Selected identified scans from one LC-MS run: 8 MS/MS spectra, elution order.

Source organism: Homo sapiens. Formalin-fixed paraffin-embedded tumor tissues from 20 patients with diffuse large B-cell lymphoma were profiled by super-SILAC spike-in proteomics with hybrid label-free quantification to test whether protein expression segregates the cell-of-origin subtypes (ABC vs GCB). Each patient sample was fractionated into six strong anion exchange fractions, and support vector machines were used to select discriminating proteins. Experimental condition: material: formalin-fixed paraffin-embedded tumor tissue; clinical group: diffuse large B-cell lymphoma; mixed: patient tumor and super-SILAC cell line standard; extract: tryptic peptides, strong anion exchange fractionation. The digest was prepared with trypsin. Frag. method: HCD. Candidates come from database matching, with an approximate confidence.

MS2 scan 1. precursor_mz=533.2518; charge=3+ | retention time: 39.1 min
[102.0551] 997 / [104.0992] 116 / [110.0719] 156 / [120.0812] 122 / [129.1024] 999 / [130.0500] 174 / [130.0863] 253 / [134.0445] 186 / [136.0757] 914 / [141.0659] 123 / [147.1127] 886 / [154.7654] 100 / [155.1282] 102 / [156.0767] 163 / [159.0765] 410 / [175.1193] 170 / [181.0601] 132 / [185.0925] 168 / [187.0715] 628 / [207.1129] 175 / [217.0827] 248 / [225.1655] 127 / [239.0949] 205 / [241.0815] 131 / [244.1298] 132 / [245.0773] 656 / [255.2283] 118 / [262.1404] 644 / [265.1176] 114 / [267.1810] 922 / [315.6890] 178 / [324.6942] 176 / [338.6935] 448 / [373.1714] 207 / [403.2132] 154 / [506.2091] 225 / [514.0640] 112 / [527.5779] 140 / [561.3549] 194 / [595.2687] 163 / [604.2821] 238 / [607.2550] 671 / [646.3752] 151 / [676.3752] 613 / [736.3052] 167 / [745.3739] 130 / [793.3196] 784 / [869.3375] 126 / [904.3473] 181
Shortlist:
- RKYLDEGETDEDK (very strong)
Calculated mass: 1596.7267 Da | Intensity explained: 71% | Taxon: Homo sapiens | Precursor neutral mass: 1596.734 Da
Peak annotations:
[102.0551] 997 imm E / [104.0992] 116 ? / [110.0719] 156 ? / [120.0812] 122 ? / [129.1024] 999 y1-H2O / [130.0500] 174 ? / [130.0863] 253 y1-NH3 / [134.0445] 186 ? / [136.0757] 914 imm Y / [141.0659] 123 ? / [147.1127] 886 y1 / [154.7654] 100 ? / [155.1282] 102 ? / [156.0767] 163 ? / [159.0765] 410 int. EG-CO / [175.1193] 170 ? / [181.0601] 132 ? / [185.0925] 168 ? / [187.0715] 628 int. EG / [207.1129] 175 ? / [217.0827] 248 int. TD / [225.1655] 127 ? / [239.0949] 205 ? / [241.0815] 131 ? / [244.1298] 132 y2-H2O / [245.0773] 656 int. DE / [255.2283] 118 ? / [262.1404] 644 y2 / [265.1176] 114 ? / [267.1810] 922 ? / [315.6890] 178 ? / [324.6942] 176 ? / [338.6935] 448 b5(2+) / [373.1714] 207 y3-H2O / [403.2132] 154 b6(2+) / [506.2091] 225 y4 / [514.0640] 112 ? / [527.5779] 140 parent-NH3(3+) / [561.3549] 194 b4 / [595.2687] 163 b10-H2O(2+) / [604.2821] 238 b10(2+) / [607.2550] 671 y5 / [646.3752] 151 ? / [676.3752] 613 b5 / [736.3052] 167 y6 / [745.3739] 130 ? / [793.3196] 784 y7 / [869.3375] 126 ? / [904.3473] 181 y8-H2O

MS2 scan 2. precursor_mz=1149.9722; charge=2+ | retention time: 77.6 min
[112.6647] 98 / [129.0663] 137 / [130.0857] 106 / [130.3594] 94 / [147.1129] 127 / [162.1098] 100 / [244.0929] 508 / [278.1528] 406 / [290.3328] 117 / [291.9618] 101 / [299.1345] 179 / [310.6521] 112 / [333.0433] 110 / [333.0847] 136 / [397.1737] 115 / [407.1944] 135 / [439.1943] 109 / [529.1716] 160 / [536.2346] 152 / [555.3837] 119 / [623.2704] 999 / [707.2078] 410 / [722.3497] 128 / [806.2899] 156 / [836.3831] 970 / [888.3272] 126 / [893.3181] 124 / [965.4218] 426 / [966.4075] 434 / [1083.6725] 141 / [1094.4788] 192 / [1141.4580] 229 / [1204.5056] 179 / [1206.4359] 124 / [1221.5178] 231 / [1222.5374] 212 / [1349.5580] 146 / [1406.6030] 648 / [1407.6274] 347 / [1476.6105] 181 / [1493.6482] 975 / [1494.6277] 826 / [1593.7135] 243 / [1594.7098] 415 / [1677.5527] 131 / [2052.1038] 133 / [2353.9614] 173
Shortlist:
- AGDMGN[Deamidated]C[Carbamidomethyl]VSGQQQEGGVSEEMK (strong)
Calculated mass: 2297.9199 Da | Intensity explained: 62% | Taxon: Homo sapiens | Precursor neutral mass: 2297.930 Da
Peak annotations:
[112.6647] 98 ? / [129.0663] 137 b2 / [130.0857] 106 y1-NH3 / [130.3594] 94 ? / [147.1129] 127 y1 / [162.1098] 100 ? / [244.0929] 508 b3 / [278.1528] 406 y2 / [290.3328] 117 ? / [291.9618] 101 ? / [299.1345] 179 ? / [310.6521] 112 ? / [333.0433] 110 ? / [333.0847] 136 int. GN[Deamidated]C[Carbamidomethyl] / [397.1737] 115 ? / [407.1944] 135 y3 / [439.1943] 109 ? / [529.1716] 160 b6-H2O / [536.2346] 152 y4 / [555.3837] 119 ? / [623.2704] 999 y5 / [707.2078] 410 b7 / [722.3497] 128 y6 / [806.2899] 156 b8 / [836.3831] 970 y8 / [888.3272] 126 ? / [893.3181] 124 b9 / [965.4218] 426 y9 / [966.4075] 434 ? / [1083.6725] 141 ? / [1094.4788] 192 ? / [1141.4580] 229 parent-NH3(2+) / [1204.5056] 179 y11-NH3 / [1206.4359] 124 b12 / [1221.5178] 231 y11 / [1222.5374] 212 ? / [1349.5580] 146 ? / [1406.6030] 648 y13 / [1407.6274] 347 ? / [1476.6105] 181 y14-NH3 / [1493.6482] 975 y14 / [1494.6277] 826 ? / [1593.7135] 243 ? / [1594.7098] 415 ? / [1677.5527] 131 ? / [2052.1038] 133 ? / [2353.9614] 173 ?

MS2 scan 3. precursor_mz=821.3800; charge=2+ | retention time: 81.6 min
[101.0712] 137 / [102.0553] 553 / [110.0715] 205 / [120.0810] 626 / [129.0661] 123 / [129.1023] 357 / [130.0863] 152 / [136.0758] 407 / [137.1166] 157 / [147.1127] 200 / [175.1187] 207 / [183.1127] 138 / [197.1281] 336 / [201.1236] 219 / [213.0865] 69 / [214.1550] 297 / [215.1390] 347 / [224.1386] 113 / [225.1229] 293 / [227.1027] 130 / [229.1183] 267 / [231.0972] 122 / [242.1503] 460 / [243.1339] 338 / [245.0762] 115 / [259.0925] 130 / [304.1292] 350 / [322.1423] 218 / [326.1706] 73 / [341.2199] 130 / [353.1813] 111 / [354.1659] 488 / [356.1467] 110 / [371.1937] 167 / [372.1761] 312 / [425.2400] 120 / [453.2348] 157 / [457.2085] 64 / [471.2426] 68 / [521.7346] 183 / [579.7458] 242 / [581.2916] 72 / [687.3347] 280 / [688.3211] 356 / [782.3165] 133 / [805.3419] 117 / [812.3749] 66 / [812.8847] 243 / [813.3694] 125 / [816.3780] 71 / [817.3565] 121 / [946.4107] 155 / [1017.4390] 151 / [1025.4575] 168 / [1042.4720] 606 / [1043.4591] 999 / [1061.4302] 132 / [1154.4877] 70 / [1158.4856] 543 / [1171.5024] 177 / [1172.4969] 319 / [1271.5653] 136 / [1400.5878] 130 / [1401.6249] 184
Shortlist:
- QLEVEPEEPEAEN[Deamidated]K (very strong)
Calculated mass: 1640.7417 Da | Intensity explained: 43% | Taxon: Homo sapiens | Precursor neutral mass: 1640.745 Da
Peak annotations:
[101.0712] 137 a1 / [102.0553] 553 imm E / [110.0715] 205 ? / [120.0810] 626 ? / [129.0661] 123 ? / [129.1023] 357 y1-H2O / [130.0863] 152 y1-NH3 / [136.0758] 407 ? / [137.1166] 157 ? / [147.1127] 200 y1 / [175.1187] 207 ? / [183.1127] 138 ? / [197.1281] 336 ? / [201.1236] 219 ? / [213.0865] 69 ? / [214.1550] 297 a2 / [215.1390] 347 ? / [224.1386] 113 b2-H2O / [225.1229] 293 b2-NH3 / [227.1027] 130 ? / [229.1183] 267 ? / [231.0972] 122 ? / [242.1503] 460 b2 / [243.1339] 338 ? / [245.0762] 115 ? / [259.0925] 130 ? / [304.1292] 350 ? / [322.1423] 218 ? / [326.1706] 73 int. VEP / [341.2199] 130 ? / [353.1813] 111 b3-H2O / [354.1659] 488 b3-NH3 / [356.1467] 110 int. EPE / [371.1937] 167 b3 / [372.1761] 312 ? / [425.2400] 120 ? / [453.2348] 157 b4-NH3 / [457.2085] 64 ? / [471.2426] 68 int. LEVE / [521.7346] 183 ? / [579.7458] 242 ? / [581.2916] 72 b5-H2O / [687.3347] 280 ? / [688.3211] 356 y6 / [782.3165] 133 ? / [805.3419] 117 ? / [812.3749] 66 parent-H2O(2+) / [812.8847] 243 ? / [813.3694] 125 ? / [816.3780] 71 ? / [817.3565] 121 y7 / [946.4107] 155 y8 / [1017.4390] 151 ? / [1025.4575] 168 y9-H2O / [1042.4720] 606 ? / [1043.4591] 999 y9 / [1061.4302] 132 ? / [1154.4877] 70 y10-H2O / [1158.4856] 543 ? / [1171.5024] 177 ? / [1172.4969] 319 y10 / [1271.5653] 136 y11 / [1400.5878] 130 y12 / [1401.6249] 184 ?

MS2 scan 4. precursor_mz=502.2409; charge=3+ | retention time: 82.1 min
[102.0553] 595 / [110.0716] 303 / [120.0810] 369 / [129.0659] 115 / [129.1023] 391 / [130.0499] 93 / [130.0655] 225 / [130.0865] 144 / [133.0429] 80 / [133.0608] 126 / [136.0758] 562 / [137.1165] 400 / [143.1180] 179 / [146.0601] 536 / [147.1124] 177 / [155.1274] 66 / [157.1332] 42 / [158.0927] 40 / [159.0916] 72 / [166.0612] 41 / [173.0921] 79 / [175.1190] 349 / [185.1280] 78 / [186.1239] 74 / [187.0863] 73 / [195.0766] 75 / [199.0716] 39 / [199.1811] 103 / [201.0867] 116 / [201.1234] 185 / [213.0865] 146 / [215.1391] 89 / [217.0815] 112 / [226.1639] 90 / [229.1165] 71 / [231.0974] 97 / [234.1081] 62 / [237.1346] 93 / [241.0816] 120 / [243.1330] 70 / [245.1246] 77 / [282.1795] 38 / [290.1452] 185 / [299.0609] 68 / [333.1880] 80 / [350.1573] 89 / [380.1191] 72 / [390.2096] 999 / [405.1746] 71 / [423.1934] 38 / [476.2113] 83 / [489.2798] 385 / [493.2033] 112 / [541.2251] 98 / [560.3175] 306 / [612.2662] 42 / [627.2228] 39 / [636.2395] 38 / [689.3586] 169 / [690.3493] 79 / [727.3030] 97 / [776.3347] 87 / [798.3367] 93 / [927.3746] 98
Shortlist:
- EEGKDWAEAVGASR (strong)
Calculated mass: 1503.6954 Da | Intensity explained: 35% | Taxon: Homo sapiens | Precursor neutral mass: 1503.701 Da
Peak annotations:
[102.0553] 595 a1 / [110.0716] 303 ? / [120.0810] 369 ? / [129.0659] 115 ? / [129.1023] 391 ? / [130.0499] 93 ? / [130.0655] 225 ? / [130.0865] 144 ? / [133.0429] 80 ? / [133.0608] 126 ? / [136.0758] 562 ? / [137.1165] 400 ? / [143.1180] 179 ? / [146.0601] 536 ? / [147.1124] 177 ? / [155.1274] 66 ? / [157.1332] 42 ? / [158.0927] 40 y1-NH3 / [159.0916] 72 imm W / [166.0612] 41 ? / [173.0921] 79 ? / [175.1190] 349 y1 / [185.1280] 78 ? / [186.1239] 74 ? / [187.0863] 73 ? / [195.0766] 75 ? / [199.0716] 39 ? / [199.1811] 103 ? / [201.0867] 116 ? / [201.1234] 185 ? / [213.0865] 146 ? / [215.1391] 89 ? / [217.0815] 112 ? / [226.1639] 90 ? / [229.1165] 71 ? / [231.0974] 97 a2 / [234.1081] 62 ? / [237.1346] 93 ? / [241.0816] 120 b2-H2O / [243.1330] 70 ? / [245.1246] 77 y2-NH3 / [282.1795] 38 ? / [290.1452] 185 ? / [299.0609] 68 ? / [333.1880] 80 y3 / [350.1573] 89 ? / [380.1191] 72 ? / [390.2096] 999 y4 / [405.1746] 71 ? / [423.1934] 38 ? / [476.2113] 83 ? / [489.2798] 385 y5 / [493.2033] 112 ? / [541.2251] 98 b5-H2O / [560.3175] 306 y6 / [612.2662] 42 ? / [627.2228] 39 ? / [636.2395] 38 ? / [689.3586] 169 y7 / [690.3493] 79 ? / [727.3030] 97 b6-H2O / [776.3347] 87 ? / [798.3367] 93 b7-H2O / [927.3746] 98 ?

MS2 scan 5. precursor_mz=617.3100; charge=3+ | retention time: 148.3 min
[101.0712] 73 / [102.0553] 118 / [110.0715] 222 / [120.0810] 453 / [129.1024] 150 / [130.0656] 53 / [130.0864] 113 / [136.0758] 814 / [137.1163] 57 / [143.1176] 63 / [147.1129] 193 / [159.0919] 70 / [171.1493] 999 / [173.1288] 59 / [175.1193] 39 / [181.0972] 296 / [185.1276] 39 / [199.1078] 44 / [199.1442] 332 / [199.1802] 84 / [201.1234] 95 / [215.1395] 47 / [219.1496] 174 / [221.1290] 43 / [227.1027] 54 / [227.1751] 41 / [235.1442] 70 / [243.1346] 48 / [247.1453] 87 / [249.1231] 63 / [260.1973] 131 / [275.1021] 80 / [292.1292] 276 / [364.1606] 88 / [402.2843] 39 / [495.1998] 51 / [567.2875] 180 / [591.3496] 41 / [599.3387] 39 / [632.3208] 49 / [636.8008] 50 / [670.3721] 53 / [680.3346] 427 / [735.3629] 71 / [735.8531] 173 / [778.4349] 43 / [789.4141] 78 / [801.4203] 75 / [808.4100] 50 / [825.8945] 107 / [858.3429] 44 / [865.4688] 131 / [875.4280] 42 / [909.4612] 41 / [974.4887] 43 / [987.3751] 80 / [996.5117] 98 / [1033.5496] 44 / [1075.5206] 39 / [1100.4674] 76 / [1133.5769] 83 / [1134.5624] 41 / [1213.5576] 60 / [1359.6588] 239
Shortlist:
- VVYQPEHMSFEELLK as its M+1 isotope (strong)
Calculated mass: 1847.9128 Da | Intensity explained: 73% | Taxon: Homo sapiens | Precursor neutral mass: 1848.908 Da (M+1 peak)
Peak annotations:
[101.0712] 73 imm Q / [102.0553] 118 imm E / [110.0715] 222 imm H / [120.0810] 453 imm F / [129.1024] 150 y1-H2O / [130.0656] 53 ? / [130.0864] 113 y1-NH3 / [136.0758] 814 imm Y / [137.1163] 57 ? / [143.1176] 63 ? / [147.1129] 193 y1 / [159.0919] 70 ? / [171.1493] 999 a2 / [173.1288] 59 ? / [175.1193] 39 ? / [181.0972] 296 ? / [185.1276] 39 ? / [199.1078] 44 int. PE-CO / [199.1442] 332 b2 / [199.1802] 84 int. LL-CO / [201.1234] 95 ? / [215.1395] 47 int. EL-CO / [219.1496] 174 ? / [221.1290] 43 ? / [227.1027] 54 int. PE / [227.1751] 41 int. LL / [235.1442] 70 ? / [243.1346] 48 int. EL / [247.1453] 87 ? / [249.1231] 63 ? / [260.1973] 131 y2 / [275.1021] 80 ? / [292.1292] 276 int. YQ / [364.1606] 88 int. PEH / [402.2843] 39 ? / [495.1998] 51 int. PEHM / [567.2875] 180 y9(2+) / [591.3496] 41 ? / [599.3387] 39 ? / [632.3208] 49 ? / [636.8008] 50 ? / [670.3721] 53 ? / [680.3346] 427 y11(2+) / [735.3629] 71 y12-H2O(2+) / [735.8531] 173 y12-NH3(2+) / [778.4349] 43 y6 / [789.4141] 78 ? / [801.4203] 75 ? / [808.4100] 50 ? / [825.8945] 107 y13(2+) / [858.3429] 44 ? / [865.4688] 131 y7 / [875.4280] 42 y14(2+) / [909.4612] 41 ? / [974.4887] 43 ? / [987.3751] 80 ? / [996.5117] 98 y8 / [1033.5496] 44 ? / [1075.5206] 39 ? / [1100.4674] 76 ? / [1133.5769] 83 y9 / [1134.5624] 41 ? / [1213.5576] 60 ? / [1359.6588] 239 y11

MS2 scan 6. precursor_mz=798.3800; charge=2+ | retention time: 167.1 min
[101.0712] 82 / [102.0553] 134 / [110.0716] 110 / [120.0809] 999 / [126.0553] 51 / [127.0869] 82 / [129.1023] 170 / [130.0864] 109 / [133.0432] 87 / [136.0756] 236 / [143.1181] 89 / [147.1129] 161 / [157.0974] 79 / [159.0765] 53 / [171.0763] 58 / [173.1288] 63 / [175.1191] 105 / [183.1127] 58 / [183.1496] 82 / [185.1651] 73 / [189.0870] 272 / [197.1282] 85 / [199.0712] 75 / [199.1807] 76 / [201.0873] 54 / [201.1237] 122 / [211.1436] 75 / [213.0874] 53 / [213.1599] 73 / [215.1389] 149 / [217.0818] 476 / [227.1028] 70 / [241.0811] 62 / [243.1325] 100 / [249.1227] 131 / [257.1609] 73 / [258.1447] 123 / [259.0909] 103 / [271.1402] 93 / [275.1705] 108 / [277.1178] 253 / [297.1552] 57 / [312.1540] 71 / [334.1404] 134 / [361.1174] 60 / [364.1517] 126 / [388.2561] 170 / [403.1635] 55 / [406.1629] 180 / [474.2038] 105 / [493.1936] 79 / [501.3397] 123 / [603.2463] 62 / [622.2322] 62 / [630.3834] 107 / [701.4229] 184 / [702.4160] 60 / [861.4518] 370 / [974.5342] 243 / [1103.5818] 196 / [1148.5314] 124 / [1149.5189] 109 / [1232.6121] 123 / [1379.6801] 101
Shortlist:
- SQ[Deamidated]FEELC[Carbamidomethyl]AELLQK (very strong)
Calculated mass: 1594.7549 Da | Intensity explained: 71% | Taxon: Homo sapiens | Precursor neutral mass: 1594.745 Da
Peak annotations:
[101.0712] 82 imm Q / [102.0553] 134 imm E / [110.0716] 110 ? / [120.0809] 999 imm F / [126.0553] 51 ? / [127.0869] 82 ? / [129.1023] 170 y1-H2O / [130.0864] 109 y1-NH3 / [133.0432] 87 imm C(cam) / [136.0756] 236 ? / [143.1181] 89 ? / [147.1129] 161 y1 / [157.0974] 79 ? / [159.0765] 53 ? / [171.0763] 58 ? / [173.1288] 63 ? / [175.1191] 105 ? / [183.1127] 58 ? / [183.1496] 82 ? / [185.1651] 73 ? / [189.0870] 272 a2 / [197.1282] 85 ? / [199.0712] 75 b2-H2O / [199.1807] 76 ? / [201.0873] 54 int. AE / [201.1237] 122 ? / [211.1436] 75 ? / [213.0874] 53 ? / [213.1599] 73 ? / [215.1389] 149 int. EL-CO / [217.0818] 476 b2 / [227.1028] 70 ? / [241.0811] 62 int. EE-H2O / [243.1325] 100 int. EL / [249.1227] 131 int. Q[Deamidated]F-CO / [257.1609] 73 y2-H2O / [258.1447] 123 y2-NH3 / [259.0909] 103 int. EE / [271.1402] 93 ? / [275.1705] 108 y2 / [277.1178] 253 int. Q[Deamidated]F / [297.1552] 57 ? / [312.1540] 71 ? / [334.1404] 134 ? / [361.1174] 60 int. C[Carbamidomethyl]AE / [364.1517] 126 b3 / [388.2561] 170 y3 / [403.1635] 55 int. ELC[Carbamidomethyl] / [406.1629] 180 int. Q[Deamidated]FE / [474.2038] 105 int. ELC[Carbamidomethyl]A / [493.1936] 79 b4 / [501.3397] 123 y4 / [603.2463] 62 ? / [622.2322] 62 b5 / [630.3834] 107 y5 / [701.4229] 184 y6 / [702.4160] 60 ? / [861.4518] 370 y7 / [974.5342] 243 y8 / [1103.5818] 196 y9 / [1148.5314] 124 ? / [1149.5189] 109 ? / [1232.6121] 123 y10 / [1379.6801] 101 y11

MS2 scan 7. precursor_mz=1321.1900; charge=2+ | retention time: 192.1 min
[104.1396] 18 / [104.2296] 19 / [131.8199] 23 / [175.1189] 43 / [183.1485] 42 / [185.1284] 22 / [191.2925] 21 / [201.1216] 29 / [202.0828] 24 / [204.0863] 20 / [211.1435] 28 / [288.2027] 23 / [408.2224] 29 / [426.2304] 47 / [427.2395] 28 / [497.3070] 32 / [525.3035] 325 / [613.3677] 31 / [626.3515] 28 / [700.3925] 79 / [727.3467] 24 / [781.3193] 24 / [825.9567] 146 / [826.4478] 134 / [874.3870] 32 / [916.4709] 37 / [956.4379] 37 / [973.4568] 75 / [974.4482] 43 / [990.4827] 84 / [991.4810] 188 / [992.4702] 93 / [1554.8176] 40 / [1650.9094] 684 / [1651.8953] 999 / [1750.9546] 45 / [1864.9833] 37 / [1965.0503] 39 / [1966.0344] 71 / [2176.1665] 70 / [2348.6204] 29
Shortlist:
- SNYTPITNVPPEVTVLTN[Deamidated]SPVELR (very strong)
Calculated mass: 2640.3647 Da | Intensity explained: 60% | Taxon: Homo sapiens | Precursor neutral mass: 2640.365 Da
Peak annotations:
[104.1396] 18 ? / [104.2296] 19 ? / [131.8199] 23 ? / [175.1189] 43 y1 / [183.1485] 42 int. PI-CO / [185.1284] 22 ? / [191.2925] 21 ? / [201.1216] 29 int. VT / [202.0828] 24 b2 / [204.0863] 20 ? / [211.1435] 28 int. PI / [288.2027] 23 y2 / [408.2224] 29 int. NVPP / [426.2304] 47 int. PITN / [427.2395] 28 ? / [497.3070] 32 ? / [525.3035] 325 int. PITNV / [613.3677] 31 y5 / [626.3515] 28 ? / [700.3925] 79 y6 / [727.3467] 24 ? / [781.3193] 24 ? / [825.9567] 146 ? / [826.4478] 134 y15(2+) / [874.3870] 32 b8-NH3 / [916.4709] 37 y8 / [956.4379] 37 ? / [973.4568] 75 b9-NH3 / [974.4482] 43 ? / [990.4827] 84 b9 / [991.4810] 188 ? / [992.4702] 93 ? / [1554.8176] 40 y14 / [1650.9094] 684 ? / [1651.8953] 999 y15 / [1750.9546] 45 y16 / [1864.9833] 37 y17 / [1965.0503] 39 ? / [1966.0344] 71 y18 / [2176.1665] 70 y20 / [2348.6204] 29 ?

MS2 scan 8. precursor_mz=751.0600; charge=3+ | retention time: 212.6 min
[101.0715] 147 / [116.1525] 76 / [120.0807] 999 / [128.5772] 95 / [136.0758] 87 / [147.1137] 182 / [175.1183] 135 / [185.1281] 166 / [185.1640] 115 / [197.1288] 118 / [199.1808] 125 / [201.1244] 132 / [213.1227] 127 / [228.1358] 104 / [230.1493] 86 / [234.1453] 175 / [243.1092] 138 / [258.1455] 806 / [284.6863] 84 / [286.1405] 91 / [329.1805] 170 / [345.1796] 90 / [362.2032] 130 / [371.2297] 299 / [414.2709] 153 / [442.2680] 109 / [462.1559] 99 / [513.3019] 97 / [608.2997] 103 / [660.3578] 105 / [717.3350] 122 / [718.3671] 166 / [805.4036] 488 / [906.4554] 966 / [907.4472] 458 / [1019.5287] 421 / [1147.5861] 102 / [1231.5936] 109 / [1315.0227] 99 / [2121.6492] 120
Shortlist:
- SGILAAESIFNQLTSENLQSK as its M+1 isotope (strong)
Calculated mass: 2249.1539 Da | Intensity explained: 73% | Taxon: Homo sapiens | Precursor neutral mass: 2250.158 Da (M+1 peak)
Peak annotations:
[101.0715] 147 imm Q / [116.1525] 76 ? / [120.0807] 999 imm F / [128.5772] 95 ? / [136.0758] 87 ? / [147.1137] 182 y1 / [175.1183] 135 ? / [185.1281] 166 int. LA / [185.1640] 115 ? / [197.1288] 118 ? / [199.1808] 125 ? / [201.1244] 132 int. SI / [213.1227] 127 ? / [228.1358] 104 int. NL / [230.1493] 86 a3 / [234.1453] 175 y2 / [243.1092] 138 int. NQ / [258.1455] 806 b3 / [284.6863] 84 ? / [286.1405] 91 ? / [329.1805] 170 int. LQS / [345.1796] 90 y3-NH3 / [362.2032] 130 y3 / [371.2297] 299 b4 / [414.2709] 153 a5 / [442.2680] 109 b5 / [462.1559] 99 ? / [513.3019] 97 b6 / [608.2997] 103 ? / [660.3578] 105 ? / [717.3350] 122 ? / [718.3671] 166 y6 / [805.4036] 488 y7 / [906.4554] 966 y8 / [907.4472] 458 ? / [1019.5287] 421 y9 / [1147.5861] 102 y10 / [1231.5936] 109 ? / [1315.0227] 99 ? / [2121.6492] 120 ?